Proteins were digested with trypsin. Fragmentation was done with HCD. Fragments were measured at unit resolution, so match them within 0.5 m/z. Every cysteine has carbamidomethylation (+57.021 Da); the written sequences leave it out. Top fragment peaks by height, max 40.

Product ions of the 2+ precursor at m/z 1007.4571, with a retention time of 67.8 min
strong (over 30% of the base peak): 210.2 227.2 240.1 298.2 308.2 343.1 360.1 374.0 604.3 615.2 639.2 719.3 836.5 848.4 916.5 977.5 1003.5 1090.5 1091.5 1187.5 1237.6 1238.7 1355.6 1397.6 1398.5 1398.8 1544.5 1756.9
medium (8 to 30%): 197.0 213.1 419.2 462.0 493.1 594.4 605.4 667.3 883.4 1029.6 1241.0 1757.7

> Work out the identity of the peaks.
- y5, 604.3
- y6 +D, 719.3
- y7 +E, 848.4
- y8 +E, 977.5
- y9 +L, 1090.5
- y10 +F, 1237.6
- y11 +C, 1397.6
- y12 +F, 1544.5
- y14 +PD, 1756.9
- b2-H2O, 240.1
- y5 M+1, 605.4
- y10 M+1, 1238.7
- y11 M+1, 1398.5

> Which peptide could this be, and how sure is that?
EKPDFCFLEEDVGICR
Confidence: almost certain
Other possibilities: none found

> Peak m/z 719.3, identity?
Ion: y6. m/z: 719.3. Corresponds to the last 6 residues (DVGICR), charge 1+.

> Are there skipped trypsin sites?
Zero missed sites.

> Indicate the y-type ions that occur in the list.
y5, y6, y7, y8, y9, y10, y11, y12 and y14.